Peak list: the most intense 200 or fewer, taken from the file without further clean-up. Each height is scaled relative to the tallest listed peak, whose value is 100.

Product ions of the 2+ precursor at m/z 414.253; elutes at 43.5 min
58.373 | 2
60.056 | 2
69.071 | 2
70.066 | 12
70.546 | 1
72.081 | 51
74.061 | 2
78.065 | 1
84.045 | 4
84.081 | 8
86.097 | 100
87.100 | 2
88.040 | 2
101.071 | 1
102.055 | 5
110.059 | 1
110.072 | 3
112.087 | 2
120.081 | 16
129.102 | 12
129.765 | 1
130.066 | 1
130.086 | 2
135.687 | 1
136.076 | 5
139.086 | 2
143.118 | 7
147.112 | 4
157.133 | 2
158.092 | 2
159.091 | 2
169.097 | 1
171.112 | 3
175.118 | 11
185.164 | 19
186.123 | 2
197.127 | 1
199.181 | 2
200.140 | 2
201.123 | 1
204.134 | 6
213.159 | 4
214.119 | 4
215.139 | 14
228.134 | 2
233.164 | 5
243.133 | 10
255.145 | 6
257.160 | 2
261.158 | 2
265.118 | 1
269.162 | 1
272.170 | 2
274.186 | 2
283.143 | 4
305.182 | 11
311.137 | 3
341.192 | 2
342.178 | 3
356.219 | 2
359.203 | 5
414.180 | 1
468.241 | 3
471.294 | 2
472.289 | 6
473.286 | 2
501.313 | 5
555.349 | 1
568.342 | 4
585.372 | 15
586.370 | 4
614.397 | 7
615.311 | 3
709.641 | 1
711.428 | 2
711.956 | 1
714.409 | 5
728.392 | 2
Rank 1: IELLSPR
Match confidence: 98%
Not ruled out: none in contention
Modified residues: none
Share of listed intensity explained: 48%
Bonds covered: 6 of 6
Peak identities: imm. P = 70.066, imm. E-H2O = 84.045, imm. L/I = 86.097, imm. L/I isotope = 87.100, imm. E = 102.055, imm. R-NH3 = 112.087, y1-NH3 = 158.092, y1 = 175.118, int(LS) = 201.123, a2 = 215.139, y4-NH3 2+ = 228.134, b2 = 243.133, y2-NH3 = 255.145, y2 = 272.170, y3-H2O = 341.192, y3-NH3 = 342.178, b3 = 356.219, y3 = 359.203, y4 = 472.289, y5-NH3 = 568.342, y5 = 585.372, y5 isotope = 586.370, y6 = 714.409

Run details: Protein cleavage by trypsin. Mass spectrometer: Q Exactive. Fragmentation method: HCD.